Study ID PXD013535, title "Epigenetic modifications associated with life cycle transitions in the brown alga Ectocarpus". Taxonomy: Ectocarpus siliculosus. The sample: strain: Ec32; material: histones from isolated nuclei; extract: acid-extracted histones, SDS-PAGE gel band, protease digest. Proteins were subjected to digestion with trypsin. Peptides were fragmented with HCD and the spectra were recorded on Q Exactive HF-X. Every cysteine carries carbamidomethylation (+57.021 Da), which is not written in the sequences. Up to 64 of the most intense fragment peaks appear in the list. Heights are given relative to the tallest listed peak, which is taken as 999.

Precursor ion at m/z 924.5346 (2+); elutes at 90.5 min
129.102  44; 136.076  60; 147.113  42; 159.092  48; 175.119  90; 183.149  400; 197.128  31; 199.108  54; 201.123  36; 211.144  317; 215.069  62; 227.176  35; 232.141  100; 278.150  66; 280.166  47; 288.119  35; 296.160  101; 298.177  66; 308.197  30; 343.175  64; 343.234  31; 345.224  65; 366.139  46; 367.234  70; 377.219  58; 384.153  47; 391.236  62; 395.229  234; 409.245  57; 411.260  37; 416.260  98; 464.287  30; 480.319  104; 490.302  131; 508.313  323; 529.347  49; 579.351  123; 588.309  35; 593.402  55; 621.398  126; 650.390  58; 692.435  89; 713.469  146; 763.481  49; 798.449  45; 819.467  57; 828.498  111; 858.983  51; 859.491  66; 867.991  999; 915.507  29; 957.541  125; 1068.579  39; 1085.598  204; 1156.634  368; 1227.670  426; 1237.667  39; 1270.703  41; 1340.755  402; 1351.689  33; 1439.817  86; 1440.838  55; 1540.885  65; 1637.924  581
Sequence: LPPTVLAAQEDALLALGR
Confidence: 99%
Modified residues: none
Theoretical neutral mass: 1847.0516 Da
Error: +1.6 ppm
Explained intensity: 86%
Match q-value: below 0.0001
Source protein: peptidylprolyl isomerase (Esi_0201_0031, D8LI28)
Position in protein: 164-181
Protein's organism: Ectocarpus siliculosus
Order not shown by the fragments: A12-L13
Fragment matches:
* 175.12 = y(1)
* 183.15 = a(2)
* 199.11 = PT internal
* 201.12 = TV internal
* 211.14 = b(2)
* 227.18 = LL internal
* 232.14 = y(2)
* 278.15 = PPT-18 internal
* 280.17 = PTV-18 internal
* 296.16 = PPT internal
* 298.18 = PTV internal
* 308.20 = b(3)
* 345.22 = y(3)
* 391.24 = b(4)-18
* 395.23 = PPTV internal
* 409.25 = b(4)
* 411.26 = PTVL internal
* 416.26 = y(4)
* 480.32 = a(5)
* 490.30 = b(5)-18
* 508.31 = b(5)
* 529.35 = y(5)
* 579.35 = PPTVLA internal
* 593.40 = a(6)
* 621.40 = b(6)
* 692.44 = b(7)
* 713.47 = y(7)
* 819.47 = y(16)(2+)
* 828.50 = y(8)
* 858.98 = y(17)-18(2+)
* 859.49 = y(17)-18(2+)+i
* 867.99 = y(17)(2+)
* 957.54 = y(9)
* 1068.58 = y(10)-17
* 1085.60 = y(10)
* 1156.63 = y(11)
* 1227.67 = y(12)
* 1340.76 = y(13)
* 1439.82 = y(14)
* 1540.89 = y(15)
* 1637.92 = y(16)